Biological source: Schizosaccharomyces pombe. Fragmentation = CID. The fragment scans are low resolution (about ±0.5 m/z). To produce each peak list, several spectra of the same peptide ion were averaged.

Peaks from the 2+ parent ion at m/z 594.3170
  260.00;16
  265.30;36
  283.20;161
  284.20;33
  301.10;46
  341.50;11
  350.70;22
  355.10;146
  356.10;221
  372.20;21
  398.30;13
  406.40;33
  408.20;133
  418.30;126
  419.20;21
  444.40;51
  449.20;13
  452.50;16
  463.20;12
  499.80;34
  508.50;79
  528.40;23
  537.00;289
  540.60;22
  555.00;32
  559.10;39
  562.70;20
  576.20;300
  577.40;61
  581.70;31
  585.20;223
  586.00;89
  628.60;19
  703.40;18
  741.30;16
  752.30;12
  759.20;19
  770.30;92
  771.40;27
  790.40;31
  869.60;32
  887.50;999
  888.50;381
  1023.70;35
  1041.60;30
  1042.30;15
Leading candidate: DGKPSVADSAIK
Confidence: high
Molecular formula: C50H86N14O19; Protein's organism: Schizosaccharomyces pombe; Order not fixed by the main ion series: S5-D8, S9-I11
Peak labels:
ion	m/z
y9	887.50
y9 isotope	888.50
y11++	537.00
precursor-H2O++	585.20
b3-H2O	283.20
y4	418.30
b8	770.30
y10++	508.50
y9++	444.40
b3	301.10
y9-H2O	869.60
y8	790.40
b11	1041.60
b8 isotope	771.40
y4 isotope	419.20